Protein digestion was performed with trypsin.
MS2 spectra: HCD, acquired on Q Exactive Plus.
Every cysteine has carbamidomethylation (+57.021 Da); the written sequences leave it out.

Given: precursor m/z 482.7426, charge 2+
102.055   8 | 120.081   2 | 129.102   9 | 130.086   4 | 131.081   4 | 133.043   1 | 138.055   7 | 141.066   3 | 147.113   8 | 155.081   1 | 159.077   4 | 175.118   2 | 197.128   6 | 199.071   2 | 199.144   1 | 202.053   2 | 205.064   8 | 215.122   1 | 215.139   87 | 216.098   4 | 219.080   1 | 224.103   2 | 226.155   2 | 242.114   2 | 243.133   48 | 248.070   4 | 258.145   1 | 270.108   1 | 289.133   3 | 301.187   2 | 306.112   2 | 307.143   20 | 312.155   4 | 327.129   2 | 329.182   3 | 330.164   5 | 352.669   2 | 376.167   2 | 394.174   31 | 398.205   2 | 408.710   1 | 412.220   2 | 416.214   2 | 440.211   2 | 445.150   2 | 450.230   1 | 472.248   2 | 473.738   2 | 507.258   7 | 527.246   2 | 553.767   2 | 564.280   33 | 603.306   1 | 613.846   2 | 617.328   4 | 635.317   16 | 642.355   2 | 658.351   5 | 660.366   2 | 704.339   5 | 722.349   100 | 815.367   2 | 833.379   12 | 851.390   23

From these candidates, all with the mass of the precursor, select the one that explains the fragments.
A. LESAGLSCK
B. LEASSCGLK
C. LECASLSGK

A.

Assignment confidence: firm
Annotation: 102.055 is imm. E, 129.102 is y1-H2O, 130.086 is y1-NH3, 131.081 is int. SA-CO, 133.043 is imm. C(cam), 141.066 is int. SA-H2O, 147.113 is y1, 159.077 is int. SA, 215.139 is a2, 216.098 is int. SAG, 243.133 is b2, 248.070 is int. SC, 258.145 is int. GLS, 289.133 is y2-H2O, 307.143 is y2, 312.155 is b3-H2O, 329.182 is int. SAGL, 330.164 is b3, 352.669 is y7-H2O++, 376.167 is y3-H2O, 394.174 is y3, 440.211 is b5-H2O, 473.738 is precursor-H2O++, 507.258 is y4, 564.280 is y5, 635.317 is y6, 704.339 is y7-H2O, 722.349 is y7, 833.379 is y8-H2O, 851.390 is y8